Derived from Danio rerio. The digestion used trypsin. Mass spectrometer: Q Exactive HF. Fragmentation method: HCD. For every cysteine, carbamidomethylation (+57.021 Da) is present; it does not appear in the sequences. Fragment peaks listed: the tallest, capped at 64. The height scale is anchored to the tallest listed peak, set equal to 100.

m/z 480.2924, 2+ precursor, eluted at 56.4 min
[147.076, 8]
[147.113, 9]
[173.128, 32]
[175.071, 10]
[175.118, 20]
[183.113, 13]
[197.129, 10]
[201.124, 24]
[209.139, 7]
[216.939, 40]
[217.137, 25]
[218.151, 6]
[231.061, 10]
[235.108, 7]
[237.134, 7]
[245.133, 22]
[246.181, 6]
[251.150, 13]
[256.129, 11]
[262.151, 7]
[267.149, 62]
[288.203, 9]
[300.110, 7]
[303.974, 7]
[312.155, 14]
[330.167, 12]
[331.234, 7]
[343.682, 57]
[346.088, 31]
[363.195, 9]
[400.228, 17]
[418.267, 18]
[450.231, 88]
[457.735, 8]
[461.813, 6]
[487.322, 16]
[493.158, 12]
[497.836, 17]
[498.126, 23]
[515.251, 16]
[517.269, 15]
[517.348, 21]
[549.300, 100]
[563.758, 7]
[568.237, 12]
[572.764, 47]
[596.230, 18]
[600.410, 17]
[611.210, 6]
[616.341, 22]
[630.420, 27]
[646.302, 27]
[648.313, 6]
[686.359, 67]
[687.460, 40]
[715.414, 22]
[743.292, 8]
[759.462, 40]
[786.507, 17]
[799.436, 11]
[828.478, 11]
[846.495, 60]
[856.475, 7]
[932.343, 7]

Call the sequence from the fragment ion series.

The precursor has m/z 480.2924 and charge 2+, which gives a neutral mass of 958.570 Da.

y ions read from the C-terminal end; the starting point is water plus a proton (19.018):
y1 147.113: +128.095 = K
y2 218.151: +71.038 = A
y3 331.234: +113.083 = L/I
y4 418.267: +87.033 = S
y6 630.420: +212.153 = a gap that fits L/I + V (order open)
y7 759.462: +129.042 = E
y8 846.495: +87.033 = S
MH+ exceeds the last y ion by 113.08, corresponding to L/I

The b-ion series, read from the N-terminus, with a start of 1.007 (one proton):
b2 201.124: +200.117 = a gap that fits L/I + S, or T + V (order open)
b3 330.167: +129.043 = E

That gives LSE[gap 212.153]SLAK; these steps do not settle the rest. L = Leu or Ile.

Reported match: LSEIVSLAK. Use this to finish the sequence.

IV weighs 212.152, for the gap of 212.153.
Calculated mass 958.570 Da; observed 958.570 Da.

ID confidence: very strong
Peaks accounted for:
* 147.113 = y1
* 173.128 = a2
* 183.113 = b2-H2O
* 201.124 = b2
* 218.151 = y2
* 312.155 = b3-H2O
* 330.167 = b3
* 331.234 = y3
* 418.267 = y4
* 630.420 = y6
* 759.462 = y7
* 828.478 = y8-H2O
* 846.495 = y8